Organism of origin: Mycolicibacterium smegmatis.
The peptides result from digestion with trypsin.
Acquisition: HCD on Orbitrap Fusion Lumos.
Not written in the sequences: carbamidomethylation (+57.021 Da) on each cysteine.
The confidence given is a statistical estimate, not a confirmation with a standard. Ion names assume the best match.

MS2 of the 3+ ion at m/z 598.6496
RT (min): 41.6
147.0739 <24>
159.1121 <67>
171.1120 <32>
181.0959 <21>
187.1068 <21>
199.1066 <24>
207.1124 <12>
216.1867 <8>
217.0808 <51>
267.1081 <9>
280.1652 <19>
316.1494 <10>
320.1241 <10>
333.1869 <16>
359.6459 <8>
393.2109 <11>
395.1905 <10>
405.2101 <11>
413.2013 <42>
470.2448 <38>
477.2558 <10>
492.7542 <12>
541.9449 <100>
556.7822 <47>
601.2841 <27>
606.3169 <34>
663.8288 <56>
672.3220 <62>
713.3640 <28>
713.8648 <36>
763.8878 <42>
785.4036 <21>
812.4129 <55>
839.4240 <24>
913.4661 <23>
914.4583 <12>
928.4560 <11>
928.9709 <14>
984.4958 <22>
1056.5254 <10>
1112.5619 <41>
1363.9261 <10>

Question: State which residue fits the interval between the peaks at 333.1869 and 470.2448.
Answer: The interval measures 137.0579 and matches histidine (H), residue mass 137.0589.

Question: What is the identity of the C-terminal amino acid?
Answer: It is arginine (R).

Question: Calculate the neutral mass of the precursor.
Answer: The neutral mass is 1792.927 Da, from (m/z − 1.00728) × 3.

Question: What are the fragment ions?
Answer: 541.94 is y16+++, 672.32 is y6, 663.83 is y13++, 812.41 is y16++, 556.78 is y11++, 413.20 is int(PTVD), 763.89 is y15++, 1112.56 is y11, 470.24 is y4, 713.86 is y14++ M+1, 606.32 is y12++, 171.11 is b2, 713.36 is y14++, 601.28 is y5, 199.11 is int(PT), 913.47 is y8, 984.50 is y9, 785.40 is y7, 181.10 is int(PT-H2O), 333.19 is y3, 492.75 is y9++, 393.21 is y7++, 316.15 is int(TVD)

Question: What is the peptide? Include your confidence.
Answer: GIPTVDVGAAQLAMHSAR, probability 99%